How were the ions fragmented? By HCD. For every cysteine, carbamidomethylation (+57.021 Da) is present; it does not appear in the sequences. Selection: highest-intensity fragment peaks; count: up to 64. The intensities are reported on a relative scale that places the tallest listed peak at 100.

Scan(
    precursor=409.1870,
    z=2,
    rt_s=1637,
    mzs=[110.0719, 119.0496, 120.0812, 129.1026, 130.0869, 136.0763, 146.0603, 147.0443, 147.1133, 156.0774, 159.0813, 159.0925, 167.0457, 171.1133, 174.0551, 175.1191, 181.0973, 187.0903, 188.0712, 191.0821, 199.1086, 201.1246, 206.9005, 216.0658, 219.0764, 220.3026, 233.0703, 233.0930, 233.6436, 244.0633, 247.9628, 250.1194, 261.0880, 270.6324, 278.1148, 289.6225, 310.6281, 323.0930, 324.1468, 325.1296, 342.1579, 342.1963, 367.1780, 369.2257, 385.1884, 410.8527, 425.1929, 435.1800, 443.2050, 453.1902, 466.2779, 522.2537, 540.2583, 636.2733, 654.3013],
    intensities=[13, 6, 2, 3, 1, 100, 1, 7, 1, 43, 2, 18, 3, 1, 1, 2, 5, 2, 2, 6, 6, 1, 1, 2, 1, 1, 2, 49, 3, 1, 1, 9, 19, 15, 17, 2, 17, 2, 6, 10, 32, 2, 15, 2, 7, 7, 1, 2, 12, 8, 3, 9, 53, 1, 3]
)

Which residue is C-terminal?
Histidine [H].

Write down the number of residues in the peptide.
Its length is 6 residues.

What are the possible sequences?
{"YNPTWH": "99%"}

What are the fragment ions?
imm(Y): 136.0763
y4: 540.2583
y1: 156.0774
y2: 342.1579
b2-NH3: 261.0880
imm(W): 159.0925
b2: 278.1148
y4²⁺: 270.6324
internal-PTW-H2O: 367.1780
imm(H): 110.0719
y3: 443.2050
a2: 250.1194
internal-PTW: 385.1884
internal-PT: 199.1086
y2-H2O: 324.1468
internal-PT-H2O: 181.0973
y5: 654.3013
y3-H2O: 425.1929
internal-PT-CO: 171.1133